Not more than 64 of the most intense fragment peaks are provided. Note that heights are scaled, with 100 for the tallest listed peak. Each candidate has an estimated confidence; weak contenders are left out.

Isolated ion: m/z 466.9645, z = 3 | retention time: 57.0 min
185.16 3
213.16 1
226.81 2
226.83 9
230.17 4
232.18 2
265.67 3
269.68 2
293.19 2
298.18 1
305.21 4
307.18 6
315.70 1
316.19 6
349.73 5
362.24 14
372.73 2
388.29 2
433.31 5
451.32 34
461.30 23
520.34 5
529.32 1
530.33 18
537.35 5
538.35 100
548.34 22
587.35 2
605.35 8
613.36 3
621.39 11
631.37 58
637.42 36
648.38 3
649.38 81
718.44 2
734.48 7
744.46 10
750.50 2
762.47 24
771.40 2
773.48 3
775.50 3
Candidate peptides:
  (+304.21)-GVSTIVSK(+304.21) (0.99)
Molecular formula: C50[13C]14H113N11[15N]4O18 | Error: -1.6 ppm | Matched intensity: 85% | Cleavages seen: 7 of 7 | Precursor neutral mass: 1397.872 Da
Peak assignments: 185.16 [IV-CO internal]; 213.16 [IV internal]; 269.68 [y2++]; 305.21 [tag ion]; 362.24 [b1]; 433.31 [a2]; 451.32 [y1]; 461.30 [b2]; 520.34 [a3]; 530.33 [b3-H2O]; 538.35 [y2]; 548.34 [b3]; 621.39 [a4]; 631.37 [b4-H2O]; 637.42 [y3]; 649.38 [b4]; 734.48 [a5]; 744.46 [b5-H2O]; 750.50 [y4]; 762.47 [b5]

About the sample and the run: Digestion of the proteins employed trypsin. Spectrometer: Orbitrap Fusion Lumos.